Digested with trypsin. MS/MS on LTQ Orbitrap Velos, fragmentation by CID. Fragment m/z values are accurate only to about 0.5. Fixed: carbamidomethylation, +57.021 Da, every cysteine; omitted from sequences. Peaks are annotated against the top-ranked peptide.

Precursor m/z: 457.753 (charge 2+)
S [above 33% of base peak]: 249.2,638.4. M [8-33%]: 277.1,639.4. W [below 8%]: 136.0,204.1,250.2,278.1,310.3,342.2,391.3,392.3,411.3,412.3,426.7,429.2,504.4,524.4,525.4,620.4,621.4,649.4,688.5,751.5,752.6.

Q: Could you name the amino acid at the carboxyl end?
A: Lysine, written K.

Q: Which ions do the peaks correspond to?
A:
- y2 +YK, 310.3
- y3 +T, 411.3
- y4 +L, 524.4
- y5 +N, 638.4
- b2 +YI, 277.1
- b3 +N, 391.3
- y5-H2O, 620.4
- y5-NH3, 621.4
- a2, 249.2
- b3 13C, 392.3
- y3 13C, 412.3
- y4 13C, 525.4
- y5 13C, 639.4

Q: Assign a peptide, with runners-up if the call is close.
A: YINLTYK
Probability: 99%

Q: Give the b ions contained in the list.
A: b2 and b3.

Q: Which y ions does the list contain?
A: y2, y3, y4 and y5.

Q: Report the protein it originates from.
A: ABC transporter substrate-binding protein PnrA-like domain-containing protein (mhp623, Q5ZZT4, Mesomycoplasma hyopneumoniae), residues 186 to 192.

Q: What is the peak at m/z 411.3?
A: m/z 411.3 represents y3, namely the last 3 residues (TYK), charge 1+.